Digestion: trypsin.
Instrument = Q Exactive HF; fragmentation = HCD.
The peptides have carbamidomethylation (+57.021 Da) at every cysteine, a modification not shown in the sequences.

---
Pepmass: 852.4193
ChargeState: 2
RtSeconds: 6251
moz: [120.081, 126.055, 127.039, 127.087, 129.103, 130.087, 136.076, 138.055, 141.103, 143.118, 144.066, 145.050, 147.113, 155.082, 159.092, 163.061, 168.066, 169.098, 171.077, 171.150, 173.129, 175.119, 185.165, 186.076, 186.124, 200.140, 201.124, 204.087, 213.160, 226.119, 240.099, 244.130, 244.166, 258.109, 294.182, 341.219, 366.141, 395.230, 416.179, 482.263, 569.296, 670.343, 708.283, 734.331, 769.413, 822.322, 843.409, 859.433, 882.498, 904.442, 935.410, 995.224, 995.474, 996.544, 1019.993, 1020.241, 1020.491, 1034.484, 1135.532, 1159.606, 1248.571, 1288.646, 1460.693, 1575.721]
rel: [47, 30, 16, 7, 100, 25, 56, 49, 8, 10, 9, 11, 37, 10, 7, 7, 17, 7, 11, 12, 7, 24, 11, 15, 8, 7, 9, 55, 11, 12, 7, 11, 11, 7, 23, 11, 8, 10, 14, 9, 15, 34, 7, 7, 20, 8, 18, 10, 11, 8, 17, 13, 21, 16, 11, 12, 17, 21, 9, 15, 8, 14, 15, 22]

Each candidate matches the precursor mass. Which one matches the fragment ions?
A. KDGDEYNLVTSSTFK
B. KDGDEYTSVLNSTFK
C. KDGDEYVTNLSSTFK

Candidate A. Ion matches (b and y): 20 for A, 12 for B and 14 for C.

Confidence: 0.99
What each peak is: y1-H2O (129.103); imm Y (136.076); imm F (120.081); y1 (147.113); y6 (670.343); y1-NH3 (130.087); y2 (294.182); y14 (1575.721); b9 (1034.484); y7 (769.413); prec-H2O++ (843.409); b8 (935.410); y9 (996.544); y13 (1460.693); y10 (1159.606); y5 (569.296); y11 (1288.646); b4 (416.179); b2-H2O (226.119); b2 (244.130); int LV (213.160); y8 (882.498); int LV-CO (185.165); y3 (395.230); y4 (482.263); b10 (1135.532); int VT (201.124); b7 (822.322); int VT-CO (173.129); b6 (708.283)